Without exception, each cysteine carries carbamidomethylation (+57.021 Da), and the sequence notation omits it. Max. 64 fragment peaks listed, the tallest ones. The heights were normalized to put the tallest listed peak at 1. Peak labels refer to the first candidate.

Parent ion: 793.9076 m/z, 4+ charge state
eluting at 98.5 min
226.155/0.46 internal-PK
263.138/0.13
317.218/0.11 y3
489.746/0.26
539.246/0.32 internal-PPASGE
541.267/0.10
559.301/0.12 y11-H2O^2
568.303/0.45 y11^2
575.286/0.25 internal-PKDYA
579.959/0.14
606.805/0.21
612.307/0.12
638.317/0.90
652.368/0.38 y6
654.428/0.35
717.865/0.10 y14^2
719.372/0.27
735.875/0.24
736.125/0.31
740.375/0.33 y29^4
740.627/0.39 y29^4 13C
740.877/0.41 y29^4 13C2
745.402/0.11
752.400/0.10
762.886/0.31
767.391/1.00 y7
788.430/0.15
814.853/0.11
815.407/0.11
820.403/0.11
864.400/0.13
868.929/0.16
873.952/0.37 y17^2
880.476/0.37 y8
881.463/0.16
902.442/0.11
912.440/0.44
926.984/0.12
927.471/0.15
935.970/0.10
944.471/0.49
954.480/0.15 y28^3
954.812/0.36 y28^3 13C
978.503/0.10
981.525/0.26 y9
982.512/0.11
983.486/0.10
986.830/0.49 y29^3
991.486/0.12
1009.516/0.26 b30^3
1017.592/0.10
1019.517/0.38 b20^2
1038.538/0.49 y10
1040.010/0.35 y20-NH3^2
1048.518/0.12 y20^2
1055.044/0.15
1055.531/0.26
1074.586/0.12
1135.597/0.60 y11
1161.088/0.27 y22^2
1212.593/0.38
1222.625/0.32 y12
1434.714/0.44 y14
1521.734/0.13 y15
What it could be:
* LTPPASGEVPKDYAPKSPDSPGTLDATYGLK (confidence 0.99)
Mods: none | Theoretical neutral mass: 3171.5976 Da | Precursor mass error: +1.2 ppm | Share of listed intensity explained: 57% | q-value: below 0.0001 | From protein: Z-ring associated protein G (PA4441, Q9HVX4) | Position in protein: 115-145 | Order not shown by the fragments: L1-T2, P4-V9, P10-K11, D12-A14, P15-K16, P18-D19, A26-Y28, G29-L30

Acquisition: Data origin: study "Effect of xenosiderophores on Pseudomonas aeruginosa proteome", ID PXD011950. Species: Pseudomonas aeruginosa PAO1. Conditions of this sample: strain: PAO1; material: cell lysate; medium: iron-starvation medium. The sample was digested using trypsin. Instrument | Q Exactive.